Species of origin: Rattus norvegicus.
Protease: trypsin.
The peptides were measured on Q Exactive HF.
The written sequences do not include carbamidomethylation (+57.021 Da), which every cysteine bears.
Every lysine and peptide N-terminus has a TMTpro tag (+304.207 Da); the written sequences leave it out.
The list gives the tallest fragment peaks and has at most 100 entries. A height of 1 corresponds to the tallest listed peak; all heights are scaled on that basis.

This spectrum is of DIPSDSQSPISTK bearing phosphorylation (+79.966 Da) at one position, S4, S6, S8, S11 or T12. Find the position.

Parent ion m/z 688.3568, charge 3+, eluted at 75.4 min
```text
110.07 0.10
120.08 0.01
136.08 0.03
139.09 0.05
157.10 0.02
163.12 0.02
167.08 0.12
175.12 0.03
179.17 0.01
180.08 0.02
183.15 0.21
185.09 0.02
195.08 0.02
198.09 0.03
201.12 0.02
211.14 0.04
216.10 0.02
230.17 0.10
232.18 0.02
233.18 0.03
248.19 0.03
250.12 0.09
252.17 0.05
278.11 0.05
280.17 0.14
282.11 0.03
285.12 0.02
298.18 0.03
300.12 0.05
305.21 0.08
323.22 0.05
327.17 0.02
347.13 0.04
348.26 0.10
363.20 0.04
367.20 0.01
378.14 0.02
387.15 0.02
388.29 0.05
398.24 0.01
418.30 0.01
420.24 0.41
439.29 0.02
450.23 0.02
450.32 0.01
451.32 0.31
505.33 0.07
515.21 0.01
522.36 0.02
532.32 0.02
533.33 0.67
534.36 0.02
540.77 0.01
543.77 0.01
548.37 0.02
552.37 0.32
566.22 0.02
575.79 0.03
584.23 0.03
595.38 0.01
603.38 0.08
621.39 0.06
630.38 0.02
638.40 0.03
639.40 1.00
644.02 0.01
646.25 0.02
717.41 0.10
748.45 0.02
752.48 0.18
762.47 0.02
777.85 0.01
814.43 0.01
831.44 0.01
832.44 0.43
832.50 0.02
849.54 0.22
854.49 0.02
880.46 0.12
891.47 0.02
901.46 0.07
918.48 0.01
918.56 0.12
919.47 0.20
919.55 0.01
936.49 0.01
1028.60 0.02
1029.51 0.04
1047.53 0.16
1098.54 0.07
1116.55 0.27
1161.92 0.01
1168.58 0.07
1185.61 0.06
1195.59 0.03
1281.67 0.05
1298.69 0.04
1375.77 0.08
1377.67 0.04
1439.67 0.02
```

S8 fits b6 at 919.47 and b7 at 1047.53; the alternative, S6, fails to. S8 fits y3 at 639.40, y4 at 752.48 and y5 at 849.54; the alternative, S11, fails to. When tested against b5 at 832.44, b6 at 919.47 and b7 at 1047.53, the placement at S8 holds and the placement at S4 does not. DIPSDSQS[Phospho]PISTK, modified at S8.

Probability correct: 99%
Fragment ions:
y3	639.40
b2	533.33
b5	832.44
b1	420.24
y2	552.37
y1	451.32
b8-H3PO4	1116.55
y5	849.54
int(IP-CO)	183.15
b6	919.47
y4	752.48
b7	1047.53
int(IPS-H2O)	280.17
int(PS-H2O)	167.08
y6-H3PO4	918.56
b4	717.41
cleaved tag	305.21
b6-H2O	901.46
a2	505.33
y3-H2O	621.39
int(PSD)	300.12
int(IP)	211.14
b7-H2O	1029.51
int(PSD-H2O)	282.11
int(SQ-H2O)	198.09
int(IPS)	298.18
b3	630.38
int(SQ)	216.10
int(PS-CO)	157.10
int(S[Phospho]PI)	378.14
int(PS)	185.09
int(PSDS)	387.15
y2-H2O	534.36
y5-NH3	832.50
a6	891.47
int(IS)	201.12
b5-H2O	814.43
int(PSDSQ)	515.21